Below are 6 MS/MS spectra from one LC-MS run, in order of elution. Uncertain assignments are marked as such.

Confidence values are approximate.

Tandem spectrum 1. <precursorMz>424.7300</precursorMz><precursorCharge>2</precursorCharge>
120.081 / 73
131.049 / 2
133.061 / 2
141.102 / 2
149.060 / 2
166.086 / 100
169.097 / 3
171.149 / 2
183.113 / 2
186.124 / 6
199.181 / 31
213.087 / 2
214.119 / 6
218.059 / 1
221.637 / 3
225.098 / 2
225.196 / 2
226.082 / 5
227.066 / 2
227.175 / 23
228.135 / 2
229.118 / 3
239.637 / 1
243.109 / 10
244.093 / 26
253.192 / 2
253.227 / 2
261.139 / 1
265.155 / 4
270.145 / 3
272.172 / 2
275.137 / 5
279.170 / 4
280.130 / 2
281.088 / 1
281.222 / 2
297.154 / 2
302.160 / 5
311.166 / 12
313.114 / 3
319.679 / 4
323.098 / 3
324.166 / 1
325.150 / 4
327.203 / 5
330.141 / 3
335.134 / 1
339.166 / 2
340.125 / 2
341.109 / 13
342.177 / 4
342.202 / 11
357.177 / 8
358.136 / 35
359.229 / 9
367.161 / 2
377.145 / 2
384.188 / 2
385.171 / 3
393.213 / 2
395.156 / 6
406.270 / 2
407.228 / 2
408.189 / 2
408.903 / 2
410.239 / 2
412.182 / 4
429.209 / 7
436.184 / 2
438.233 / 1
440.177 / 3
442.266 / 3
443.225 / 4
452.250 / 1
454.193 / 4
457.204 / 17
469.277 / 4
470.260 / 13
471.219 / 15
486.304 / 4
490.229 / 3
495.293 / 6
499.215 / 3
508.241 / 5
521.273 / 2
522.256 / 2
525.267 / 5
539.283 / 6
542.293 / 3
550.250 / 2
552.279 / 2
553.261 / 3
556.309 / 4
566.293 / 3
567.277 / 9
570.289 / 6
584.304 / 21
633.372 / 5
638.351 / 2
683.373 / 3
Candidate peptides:
- IVQDIFN [uncertain]
Matched peaks:
m/z 120.081: Imm-F
m/z 133.061: y1
m/z 280.130: y2
m/z 393.213: y3
m/z 438.233: b4-H2O
m/z 490.229: y4-H2O
m/z 508.241: y4

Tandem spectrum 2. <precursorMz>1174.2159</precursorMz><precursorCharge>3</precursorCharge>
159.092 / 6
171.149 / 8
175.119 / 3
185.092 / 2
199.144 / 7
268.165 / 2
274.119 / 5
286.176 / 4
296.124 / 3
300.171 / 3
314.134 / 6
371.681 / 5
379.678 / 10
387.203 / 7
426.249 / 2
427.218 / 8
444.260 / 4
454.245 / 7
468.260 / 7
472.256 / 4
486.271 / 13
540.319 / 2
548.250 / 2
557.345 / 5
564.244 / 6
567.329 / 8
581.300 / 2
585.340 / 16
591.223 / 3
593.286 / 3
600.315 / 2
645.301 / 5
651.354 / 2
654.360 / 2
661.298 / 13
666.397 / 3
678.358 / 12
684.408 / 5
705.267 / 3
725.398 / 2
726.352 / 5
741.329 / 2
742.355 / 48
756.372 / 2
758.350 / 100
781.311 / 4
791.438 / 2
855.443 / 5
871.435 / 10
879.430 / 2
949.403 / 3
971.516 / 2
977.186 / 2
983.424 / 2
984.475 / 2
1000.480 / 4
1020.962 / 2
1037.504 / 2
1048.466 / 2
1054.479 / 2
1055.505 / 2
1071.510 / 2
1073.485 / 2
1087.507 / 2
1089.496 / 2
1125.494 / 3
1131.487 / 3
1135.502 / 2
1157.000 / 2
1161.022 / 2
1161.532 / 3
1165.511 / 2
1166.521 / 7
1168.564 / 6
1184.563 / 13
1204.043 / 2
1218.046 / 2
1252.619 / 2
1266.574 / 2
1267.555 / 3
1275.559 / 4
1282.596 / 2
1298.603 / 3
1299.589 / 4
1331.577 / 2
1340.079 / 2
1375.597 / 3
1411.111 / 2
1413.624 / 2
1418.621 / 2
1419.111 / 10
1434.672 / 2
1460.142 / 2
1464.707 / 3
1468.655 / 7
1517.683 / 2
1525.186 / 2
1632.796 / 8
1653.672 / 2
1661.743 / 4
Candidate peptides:
- VVSWLVSAEGSHPDPAPFC(cam)ADNPSELPPP(ox)M(ox)ER [outside chance]
- VVSWLVSAEGSHPDPAPFC(cam)ADNPSELPP(ox)PM(ox)ER [outside chance]
- VVSWLVSAEGSHPDPAPFC(cam)ADNPSELP(ox)PPM(ox)ER [outside chance]
Matched peaks (first sequence):
m/z 159.092: Imm-W
m/z 171.149: a2
m/z 175.119: y1
m/z 185.092: int PS
m/z 199.144: b2
m/z 268.165: b3-H2O
m/z 274.119: int SW
m/z 286.176: b3
m/z 296.124: int PSE-H2O
m/z 300.171: int WL
m/z 314.134: int PSE
m/z 379.678: y6^2+
m/z 387.203: int SWL
m/z 427.218: y7-H2O^2+
m/z 444.260: a4
m/z 454.245: b4-H2O
m/z 472.256: b4
m/z 486.271: int VSWL
m/z 557.345: a5
m/z 564.244: y4
m/z 567.329: b5-H2O
m/z 585.340: b5
m/z 591.223: int PFC(cam)AD
m/z 661.298: y5
m/z 666.397: b6-H2O
m/z 684.408: b6
m/z 705.267: int PFC(cam)ADN
m/z 741.329: y6-NH3
m/z 758.350: y6
m/z 871.435: y7
m/z 971.516: b9
m/z 1000.480: y8
m/z 1087.507: y9
m/z 1184.563: y10
m/z 1275.559: y23^2+
m/z 1298.603: y11
m/z 1340.079: y24^2+
m/z 1375.597: y25^2+
m/z 1413.624: y12
m/z 1419.111: y26^2+
m/z 1460.142: y27-NH3^2+
m/z 1464.707: b14
m/z 1468.655: y27^2+
m/z 1525.186: y28^2+
m/z 1632.796: b16
m/z 1661.743: y30^2+

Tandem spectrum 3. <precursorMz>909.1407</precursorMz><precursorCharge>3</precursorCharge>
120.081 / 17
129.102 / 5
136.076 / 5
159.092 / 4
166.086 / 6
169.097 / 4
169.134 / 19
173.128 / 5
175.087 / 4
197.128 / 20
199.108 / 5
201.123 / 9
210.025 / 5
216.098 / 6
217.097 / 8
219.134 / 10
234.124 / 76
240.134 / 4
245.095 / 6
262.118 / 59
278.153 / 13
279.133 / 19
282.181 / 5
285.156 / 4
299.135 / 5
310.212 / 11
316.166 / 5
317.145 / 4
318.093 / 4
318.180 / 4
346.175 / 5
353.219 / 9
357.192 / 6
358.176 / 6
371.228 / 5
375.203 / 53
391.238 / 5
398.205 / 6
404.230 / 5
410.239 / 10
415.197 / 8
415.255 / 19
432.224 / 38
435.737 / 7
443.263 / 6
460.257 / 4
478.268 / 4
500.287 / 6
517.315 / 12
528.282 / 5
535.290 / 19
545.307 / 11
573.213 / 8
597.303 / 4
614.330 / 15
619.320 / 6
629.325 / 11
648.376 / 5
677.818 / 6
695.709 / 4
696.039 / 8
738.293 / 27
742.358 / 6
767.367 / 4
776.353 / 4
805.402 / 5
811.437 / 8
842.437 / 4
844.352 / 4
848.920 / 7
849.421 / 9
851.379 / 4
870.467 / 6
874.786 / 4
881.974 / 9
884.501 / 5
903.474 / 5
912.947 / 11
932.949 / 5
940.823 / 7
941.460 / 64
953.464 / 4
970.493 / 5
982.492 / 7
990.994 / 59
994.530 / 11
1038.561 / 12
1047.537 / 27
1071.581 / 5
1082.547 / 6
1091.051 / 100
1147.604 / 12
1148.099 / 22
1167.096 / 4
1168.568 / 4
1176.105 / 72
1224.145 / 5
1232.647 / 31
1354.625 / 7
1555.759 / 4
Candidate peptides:
- NFLGISIVGQSNERGDGGIYIGSIMK [secure]
Molecular formula: C119H193N33O38S
Matched peaks:
m/z 120.081: Imm-F
m/z 129.102: y1-H2O
m/z 136.076: Imm-Y
m/z 173.128: int IS-CO
m/z 201.123: int IS
m/z 216.098: int QS
m/z 234.124: a2
m/z 245.095: b2-NH3
m/z 262.118: b2
m/z 278.153: y2
m/z 285.156: int VGQ
m/z 318.180: int FLG
m/z 357.192: b3-H2O
m/z 358.176: b3-NH3
m/z 371.228: int LGIS
m/z 375.203: b3
m/z 391.238: y3
m/z 404.230: a4
m/z 415.197: b4-NH3
m/z 432.224: b4
m/z 460.257: y4-H2O
m/z 478.268: y4
m/z 517.315: a5
m/z 528.282: b5-NH3
m/z 535.290: y5
m/z 545.307: b5
m/z 597.303: y12-NH3^2+
m/z 614.330: b6-H2O
m/z 648.376: y6
m/z 805.402: y15^2+
m/z 811.437: y7
m/z 848.920: y16^2+
m/z 849.421: y16^2+ M+1
m/z 912.947: y17^2+
m/z 932.949: y18-NH3^2+
m/z 941.460: y18^2+
m/z 990.994: y19^2+
m/z 1038.561: y10
m/z 1047.537: y20^2+
m/z 1082.547: y21-NH3^2+
m/z 1091.051: y21^2+
m/z 1147.604: y22^2+
m/z 1148.099: y22^2+ M+1
m/z 1167.096: y23-H2O^2+
m/z 1176.105: y23^2+
m/z 1232.647: y24^2+

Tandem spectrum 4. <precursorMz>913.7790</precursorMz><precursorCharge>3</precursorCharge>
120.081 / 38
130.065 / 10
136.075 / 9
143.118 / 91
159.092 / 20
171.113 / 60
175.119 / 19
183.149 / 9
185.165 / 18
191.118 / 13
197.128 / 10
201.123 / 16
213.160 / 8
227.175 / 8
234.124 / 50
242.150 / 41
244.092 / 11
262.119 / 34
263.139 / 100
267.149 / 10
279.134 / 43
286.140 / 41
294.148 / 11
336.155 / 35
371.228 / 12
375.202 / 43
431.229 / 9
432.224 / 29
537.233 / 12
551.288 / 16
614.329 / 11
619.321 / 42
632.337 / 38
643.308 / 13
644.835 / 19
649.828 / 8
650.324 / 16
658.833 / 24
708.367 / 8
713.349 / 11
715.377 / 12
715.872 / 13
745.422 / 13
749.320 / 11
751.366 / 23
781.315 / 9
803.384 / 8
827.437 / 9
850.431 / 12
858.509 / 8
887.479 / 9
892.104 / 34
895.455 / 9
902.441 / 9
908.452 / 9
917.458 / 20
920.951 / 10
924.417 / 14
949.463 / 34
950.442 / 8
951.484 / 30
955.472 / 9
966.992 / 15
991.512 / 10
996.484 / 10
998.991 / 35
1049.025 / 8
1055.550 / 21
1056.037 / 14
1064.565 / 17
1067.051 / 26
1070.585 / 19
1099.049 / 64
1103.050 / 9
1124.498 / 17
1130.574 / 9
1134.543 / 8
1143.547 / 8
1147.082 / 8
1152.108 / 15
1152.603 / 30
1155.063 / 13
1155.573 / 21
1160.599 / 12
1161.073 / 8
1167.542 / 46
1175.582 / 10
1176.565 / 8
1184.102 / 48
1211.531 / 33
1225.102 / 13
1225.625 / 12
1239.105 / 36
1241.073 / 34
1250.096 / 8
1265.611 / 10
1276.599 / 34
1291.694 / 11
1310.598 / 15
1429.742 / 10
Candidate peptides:
- LPC(cam)FNGRVVSWLVSAEGSHPDPAPF [probable]
Molecular formula: C125H183N33O35S
Matched peaks:
m/z 120.081: Imm-F
m/z 159.092: Imm-W
m/z 183.149: a2
m/z 263.139: y2
m/z 371.228: int LVSA
m/z 431.229: y4
m/z 643.308: y6
m/z 649.828: b11-H2O^2+
m/z 650.324: b11-NH3^2+
m/z 658.833: b11^2+
m/z 715.377: b12^2+
m/z 715.872: b12^2+ M+1
m/z 924.417: y9
m/z 1049.025: b19^2+
m/z 1103.050: y21-NH3^2+
m/z 1124.498: y11
m/z 1130.574: b10
m/z 1155.063: b21^2+
m/z 1155.573: b21^2+ M+1
m/z 1176.565: y22-NH3^2+
m/z 1211.531: y12
m/z 1239.105: b23^2+
m/z 1310.598: y13
m/z 1429.742: b12

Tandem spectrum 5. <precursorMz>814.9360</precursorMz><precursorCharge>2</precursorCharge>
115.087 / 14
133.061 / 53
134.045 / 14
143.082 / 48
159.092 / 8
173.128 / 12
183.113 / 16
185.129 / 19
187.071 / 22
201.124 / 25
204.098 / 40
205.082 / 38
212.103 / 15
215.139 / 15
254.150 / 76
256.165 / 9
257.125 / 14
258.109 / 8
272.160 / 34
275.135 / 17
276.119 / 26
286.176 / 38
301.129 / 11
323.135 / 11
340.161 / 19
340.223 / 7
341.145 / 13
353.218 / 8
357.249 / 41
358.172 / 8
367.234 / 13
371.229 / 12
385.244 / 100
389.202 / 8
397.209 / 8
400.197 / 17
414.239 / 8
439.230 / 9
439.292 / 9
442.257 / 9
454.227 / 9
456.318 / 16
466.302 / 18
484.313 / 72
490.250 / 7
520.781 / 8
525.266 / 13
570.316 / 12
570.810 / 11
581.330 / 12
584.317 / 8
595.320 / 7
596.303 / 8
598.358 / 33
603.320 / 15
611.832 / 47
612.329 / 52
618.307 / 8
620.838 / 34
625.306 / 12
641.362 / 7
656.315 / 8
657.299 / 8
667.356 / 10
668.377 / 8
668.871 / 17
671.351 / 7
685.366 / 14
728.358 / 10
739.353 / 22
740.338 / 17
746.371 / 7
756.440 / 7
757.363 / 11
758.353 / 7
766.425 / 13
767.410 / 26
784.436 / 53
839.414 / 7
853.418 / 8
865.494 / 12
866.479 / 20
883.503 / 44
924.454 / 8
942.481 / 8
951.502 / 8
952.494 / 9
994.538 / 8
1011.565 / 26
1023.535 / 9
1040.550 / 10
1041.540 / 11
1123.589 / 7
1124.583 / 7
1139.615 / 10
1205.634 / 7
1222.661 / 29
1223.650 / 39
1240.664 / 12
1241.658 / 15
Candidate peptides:
- VTALVNWVQQTLAAN(deam) [probable]
Molecular formula: C73H117N19O23
Matched peaks:
m/z 115.087: int AA-CO
m/z 134.045: y1
m/z 143.082: int AA
m/z 159.092: Imm-W
m/z 173.128: a2
m/z 183.113: b2-H2O
m/z 185.129: int AL
m/z 187.071: y2-H2O
m/z 201.124: b2
m/z 205.082: y2
m/z 215.139: int TL
m/z 254.150: b3-H2O
m/z 256.165: int LAA
m/z 257.125: int QQ
m/z 258.109: y3-H2O
m/z 272.160: b3
m/z 276.119: y3
m/z 286.176: int TAL
m/z 301.129: int NW
m/z 340.161: int QQT-H2O
m/z 357.249: a4
m/z 358.172: int QQT
m/z 367.234: b4-H2O
m/z 385.244: b4
m/z 389.202: y4
m/z 400.197: int VNW
m/z 456.318: a5
m/z 466.302: b5-H2O
m/z 484.313: b5
m/z 490.250: y5
m/z 581.330: b6-NH3
m/z 598.358: b6
m/z 618.307: y6
m/z 728.358: y7-H2O
m/z 746.371: y7
m/z 756.440: a7
m/z 766.425: b7-H2O
m/z 767.410: b7-NH3
m/z 784.436: b7
m/z 865.494: b8-H2O
m/z 866.479: b8-NH3
m/z 883.503: b8
m/z 994.538: b9-NH3
m/z 1011.565: b9
m/z 1139.615: b10
m/z 1222.661: b11-H2O
m/z 1223.650: b11-NH3
m/z 1240.664: b11
m/z 1241.658: b11 M+1

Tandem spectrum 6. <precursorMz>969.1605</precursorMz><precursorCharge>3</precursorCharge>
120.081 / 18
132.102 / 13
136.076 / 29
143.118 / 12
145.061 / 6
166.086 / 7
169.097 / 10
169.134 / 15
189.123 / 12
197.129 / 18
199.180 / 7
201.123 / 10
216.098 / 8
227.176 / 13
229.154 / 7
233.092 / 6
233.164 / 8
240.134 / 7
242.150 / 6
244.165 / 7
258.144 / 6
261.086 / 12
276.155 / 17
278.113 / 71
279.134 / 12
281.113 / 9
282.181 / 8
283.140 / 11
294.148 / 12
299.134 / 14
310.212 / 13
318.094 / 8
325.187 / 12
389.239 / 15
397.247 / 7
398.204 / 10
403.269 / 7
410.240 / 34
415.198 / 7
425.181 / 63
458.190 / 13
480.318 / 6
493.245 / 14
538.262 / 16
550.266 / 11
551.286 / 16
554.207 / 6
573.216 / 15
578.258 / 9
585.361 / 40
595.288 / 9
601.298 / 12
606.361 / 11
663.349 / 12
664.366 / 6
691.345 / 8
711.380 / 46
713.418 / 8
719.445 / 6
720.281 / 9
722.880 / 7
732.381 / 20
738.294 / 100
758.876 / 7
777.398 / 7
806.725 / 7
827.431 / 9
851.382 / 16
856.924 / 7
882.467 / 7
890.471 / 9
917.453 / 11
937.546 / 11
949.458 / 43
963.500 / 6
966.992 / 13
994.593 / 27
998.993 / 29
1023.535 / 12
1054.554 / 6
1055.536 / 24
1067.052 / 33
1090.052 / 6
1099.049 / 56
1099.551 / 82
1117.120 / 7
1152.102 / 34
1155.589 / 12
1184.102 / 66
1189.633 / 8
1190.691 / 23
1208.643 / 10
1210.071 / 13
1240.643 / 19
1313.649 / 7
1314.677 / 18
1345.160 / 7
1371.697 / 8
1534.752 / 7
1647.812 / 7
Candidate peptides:
- YNFLGISIVGQSNERGDGGIYIGSIM(ox)K as its M+1 isotope [secure]
Molecular formula: C128H202N34O41S
Matched peaks:
m/z 120.081: Imm-F
m/z 136.076: Imm-Y
m/z 240.134: int GIS-H2O
m/z 258.144: int GIS
m/z 261.086: b2-NH3
m/z 278.113: b2
m/z 294.148: y2
m/z 425.181: b3
m/z 538.262: b4
m/z 551.286: y5
m/z 578.258: b5-NH3
m/z 595.288: b5
m/z 664.366: y6
m/z 691.345: b6-NH3
m/z 777.398: b7-H2O
m/z 827.431: y7
m/z 856.924: y16^2+
m/z 890.471: b8-H2O
m/z 917.453: y18-CH4SO^2+
m/z 949.458: y18^2+
m/z 966.992: y19-CH4SO^2+
m/z 998.993: y19^2+
m/z 1023.535: y20-CH4SO^2+
m/z 1054.554: y10
m/z 1055.536: y20^2+
m/z 1067.052: y21-CH4SO^2+
m/z 1090.052: y21-H2O^2+
m/z 1099.049: y21^2+
m/z 1099.551: y21^2+ M+1
m/z 1152.102: y23-CH4SO^2+
m/z 1155.589: y22^2+
m/z 1184.102: y23^2+
m/z 1208.643: y24-CH4SO^2+
m/z 1240.643: y24^2+

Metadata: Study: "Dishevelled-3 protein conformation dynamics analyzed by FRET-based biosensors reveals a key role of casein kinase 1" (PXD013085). The sample is from Homo sapiens. Experimental condition: strain: HEK293; material: immunoprecipitated FLAG-DVL3 gel band from cells; genotype: FLAG-DVL3 overexpression; extract: in-gel trypsin/chymotrypsin digest, unenriched; method: nanoLC-MS/MS DDA HCD, 65 min gradient. Protein cleavage by trypsin. The peptide ions were fragmented by HCD.